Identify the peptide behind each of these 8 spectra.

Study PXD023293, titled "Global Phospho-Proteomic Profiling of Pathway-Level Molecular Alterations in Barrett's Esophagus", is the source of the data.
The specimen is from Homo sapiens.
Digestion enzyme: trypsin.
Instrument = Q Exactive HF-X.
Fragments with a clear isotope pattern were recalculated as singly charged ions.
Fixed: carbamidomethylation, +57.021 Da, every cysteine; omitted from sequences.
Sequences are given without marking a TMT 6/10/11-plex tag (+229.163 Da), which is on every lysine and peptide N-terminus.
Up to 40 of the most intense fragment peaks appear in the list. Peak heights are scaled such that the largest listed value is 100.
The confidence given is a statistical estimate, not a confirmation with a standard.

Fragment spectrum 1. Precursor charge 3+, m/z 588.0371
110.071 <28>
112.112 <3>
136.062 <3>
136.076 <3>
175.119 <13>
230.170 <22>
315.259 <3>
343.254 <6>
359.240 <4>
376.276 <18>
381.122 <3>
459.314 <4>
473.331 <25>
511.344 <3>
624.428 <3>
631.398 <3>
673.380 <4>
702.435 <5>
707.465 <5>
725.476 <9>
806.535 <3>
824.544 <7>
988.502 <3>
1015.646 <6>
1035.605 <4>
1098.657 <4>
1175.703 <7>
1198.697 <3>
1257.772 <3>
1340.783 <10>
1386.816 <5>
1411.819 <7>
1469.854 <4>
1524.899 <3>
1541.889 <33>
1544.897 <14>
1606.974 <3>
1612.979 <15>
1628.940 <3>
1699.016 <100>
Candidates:
1. LPALTVHVTQPK (prob. 0.99)
Calculated mass: 1761.0918 Da; Precursor error: -1.3 ppm; Explained intensity: 34%; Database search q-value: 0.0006
Ion assignments: {"immonium H": 110.071, "y2": 473.331, "intact tag": 230.170, "y1": 376.276, "b5": 725.476, "b6": 824.544, "b1": 343.254, "b5-H2O": 707.465, "y4": 702.435, "b6-H2O": 806.535, "a1": 315.259, "b3": 511.344, "b4": 624.428}

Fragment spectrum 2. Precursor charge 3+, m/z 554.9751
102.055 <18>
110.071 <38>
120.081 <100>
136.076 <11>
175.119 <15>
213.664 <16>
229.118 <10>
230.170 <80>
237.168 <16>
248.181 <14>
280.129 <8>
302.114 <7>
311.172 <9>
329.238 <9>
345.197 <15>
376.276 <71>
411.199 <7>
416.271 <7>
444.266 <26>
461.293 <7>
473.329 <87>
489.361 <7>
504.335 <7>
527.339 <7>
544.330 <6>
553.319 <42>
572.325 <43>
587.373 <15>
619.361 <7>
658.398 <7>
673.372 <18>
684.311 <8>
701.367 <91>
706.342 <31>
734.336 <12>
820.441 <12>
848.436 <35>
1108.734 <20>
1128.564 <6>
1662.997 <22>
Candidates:
1. DVQEFIDNPK (prob. 0.99)
Calculated mass: 1661.9030 Da; Precursor error: +0.3 ppm; Explained intensity: 67%; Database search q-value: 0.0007
Ion assignments: {"immonium F": 120.081, "b4": 701.367, "y2": 473.329, "intact tag": 230.170, "y1": 376.276, "b3": 572.325, "b5": 848.436, "b2": 444.266, "a4": 673.372, "immonium E": 102.055, "y2++": 237.168, "b1": 345.197, "y3": 587.373, "a5": 820.441, "int. ID": 229.118, "a2": 416.271, "a3": 544.330}

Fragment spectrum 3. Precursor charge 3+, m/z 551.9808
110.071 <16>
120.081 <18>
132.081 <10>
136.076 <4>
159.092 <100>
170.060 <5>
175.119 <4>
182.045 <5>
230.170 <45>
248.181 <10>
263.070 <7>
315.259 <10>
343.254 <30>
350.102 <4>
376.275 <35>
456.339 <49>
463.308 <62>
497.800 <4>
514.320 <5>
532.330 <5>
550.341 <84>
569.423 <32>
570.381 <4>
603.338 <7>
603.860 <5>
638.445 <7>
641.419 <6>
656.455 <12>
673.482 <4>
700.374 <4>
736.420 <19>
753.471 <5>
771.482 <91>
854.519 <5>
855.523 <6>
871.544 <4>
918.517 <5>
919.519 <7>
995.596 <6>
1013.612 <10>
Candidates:
1. LLLSDM[Oxidation]WSSK (prob. 0.99)
Calculated mass: 1652.9213 Da; Precursor error: -0.5 ppm; Explained intensity: 81%; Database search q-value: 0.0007
Ion assignments: {"immonium W": 159.092, "b5": 771.482, "y3": 550.341, "y2": 463.308, "b2": 456.339, "intact tag": 230.170, "y1": 376.275, "b3": 569.423, "b1": 343.254, "y4": 736.420, "b4": 656.455, "a1": 315.259, "b4-H2O": 638.445, "int. DM[Oxidation]": 263.070, "b5-H2O": 753.471, "b6": 918.517, "b6-CH4SO": 854.519, "y3-H2O": 532.330, "int. SDM[Oxidation]": 350.102}

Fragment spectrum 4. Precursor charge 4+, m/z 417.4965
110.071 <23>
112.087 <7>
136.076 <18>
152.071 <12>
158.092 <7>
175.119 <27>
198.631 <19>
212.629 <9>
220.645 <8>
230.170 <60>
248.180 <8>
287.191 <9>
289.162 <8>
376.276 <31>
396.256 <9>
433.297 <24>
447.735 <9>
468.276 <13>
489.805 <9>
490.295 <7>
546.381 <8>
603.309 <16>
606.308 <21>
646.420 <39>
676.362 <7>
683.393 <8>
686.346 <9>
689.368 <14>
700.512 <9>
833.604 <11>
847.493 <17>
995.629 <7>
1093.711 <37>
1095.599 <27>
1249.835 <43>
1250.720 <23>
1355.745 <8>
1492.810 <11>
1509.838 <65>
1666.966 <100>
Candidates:
1. KIYDREQTR (prob. 0.90)
Calculated mass: 1665.9568 Da; Precursor error: +0.1 ppm; Explained intensity: 31%; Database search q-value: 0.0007
Ion assignments: {"precursor": 1666.966, "intact tag": 230.170, "y1": 175.119, "immonium Y": 136.076, "y5": 689.368, "b4++": 489.805, "b2": 700.512, "y1-NH3": 158.092, "immonium R-NH3": 112.087}

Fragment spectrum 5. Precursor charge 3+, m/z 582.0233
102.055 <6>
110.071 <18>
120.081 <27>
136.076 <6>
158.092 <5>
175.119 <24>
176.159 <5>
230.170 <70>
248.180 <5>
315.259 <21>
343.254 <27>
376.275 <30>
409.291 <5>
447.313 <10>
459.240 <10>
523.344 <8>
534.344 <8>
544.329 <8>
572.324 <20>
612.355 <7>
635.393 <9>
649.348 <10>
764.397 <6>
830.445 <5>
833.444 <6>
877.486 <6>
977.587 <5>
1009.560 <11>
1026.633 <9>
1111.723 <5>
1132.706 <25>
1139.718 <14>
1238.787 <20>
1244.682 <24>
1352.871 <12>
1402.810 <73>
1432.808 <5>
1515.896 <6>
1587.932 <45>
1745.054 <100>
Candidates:
1. LPGDKGLVLMSR (prob. 0.99)
Calculated mass: 1743.0483 Da; Precursor error: -0.1 ppm; Explained intensity: 32%; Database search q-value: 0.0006
Ion assignments: {"intact tag": 230.170, "b1": 343.254, "y8": 1132.706, "y1": 175.119, "a1": 315.259, "b8": 1238.787, "b7": 1139.718, "b6": 1026.633, "b4": 612.355, "y1-NH3": 158.092, "a7": 1111.723}

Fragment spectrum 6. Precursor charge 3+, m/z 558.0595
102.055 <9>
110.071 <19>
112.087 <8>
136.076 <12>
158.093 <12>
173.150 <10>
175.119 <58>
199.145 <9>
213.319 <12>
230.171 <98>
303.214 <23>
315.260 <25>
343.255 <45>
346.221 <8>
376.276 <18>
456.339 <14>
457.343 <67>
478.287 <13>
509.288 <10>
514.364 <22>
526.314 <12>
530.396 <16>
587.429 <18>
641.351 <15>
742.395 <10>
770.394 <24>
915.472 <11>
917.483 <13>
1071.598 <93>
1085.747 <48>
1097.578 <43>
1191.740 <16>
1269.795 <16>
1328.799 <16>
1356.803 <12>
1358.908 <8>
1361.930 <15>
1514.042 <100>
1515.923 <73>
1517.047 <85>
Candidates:
1. KPVVGKK (prob. 0.90)
Calculated mass: 1671.1582 Da; Precursor error: -0.9 ppm; Explained intensity: 16%; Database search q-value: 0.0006
Ion assignments: {"intact tag": 230.171, "y6": 1085.747, "y1": 376.276, "b1": 587.429}

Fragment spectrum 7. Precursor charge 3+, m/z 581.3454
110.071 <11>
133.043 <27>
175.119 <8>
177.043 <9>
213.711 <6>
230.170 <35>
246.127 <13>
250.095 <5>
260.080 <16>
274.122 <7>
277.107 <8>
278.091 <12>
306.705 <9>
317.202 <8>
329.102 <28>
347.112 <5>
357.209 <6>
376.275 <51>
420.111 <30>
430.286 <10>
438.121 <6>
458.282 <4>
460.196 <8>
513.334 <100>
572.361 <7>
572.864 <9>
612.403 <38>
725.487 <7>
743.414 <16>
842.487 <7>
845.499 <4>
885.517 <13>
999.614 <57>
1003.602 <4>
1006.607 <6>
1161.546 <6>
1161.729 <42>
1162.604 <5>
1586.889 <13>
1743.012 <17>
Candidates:
1. SLPTDPQLKER (prob. 0.90)
Calculated mass: 1741.0140 Da; Precursor error: +0.2 ppm; Explained intensity: 20%; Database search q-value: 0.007
Ion assignments: {"y6": 999.614, "intact tag": 230.170, "b5": 743.414, "b2": 430.286, "y1": 175.119, "b1": 317.202}

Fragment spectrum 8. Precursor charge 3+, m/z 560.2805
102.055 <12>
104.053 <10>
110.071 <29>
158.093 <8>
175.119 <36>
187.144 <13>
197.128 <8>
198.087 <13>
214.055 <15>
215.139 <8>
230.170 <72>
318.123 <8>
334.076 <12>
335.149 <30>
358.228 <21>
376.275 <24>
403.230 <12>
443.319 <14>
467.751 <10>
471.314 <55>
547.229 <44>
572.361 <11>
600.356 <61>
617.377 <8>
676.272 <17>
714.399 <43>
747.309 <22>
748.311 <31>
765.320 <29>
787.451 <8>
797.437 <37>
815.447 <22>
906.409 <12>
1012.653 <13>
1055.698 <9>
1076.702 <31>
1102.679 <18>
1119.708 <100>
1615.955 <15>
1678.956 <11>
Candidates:
1. AGLENTVAETECR (prob. 0.99)
Calculated mass: 1677.8195 Da; Precursor error: +0.1 ppm; Explained intensity: 58%; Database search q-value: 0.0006
Ion assignments: {"intact tag": 230.170, "b4": 600.356, "b3": 471.314, "y4-H2O": 547.229, "b5": 714.399, "b6-H2O": 797.437, "y1": 175.119, "y2": 335.149, "y6": 765.320, "b6": 815.447, "y6-H2O": 747.309, "b2": 358.228, "y5-H2O": 676.272, "a3": 443.319, "immonium E": 102.055, "a4": 572.361, "y2-NH3": 318.123, "a6": 787.451, "y1-NH3": 158.093}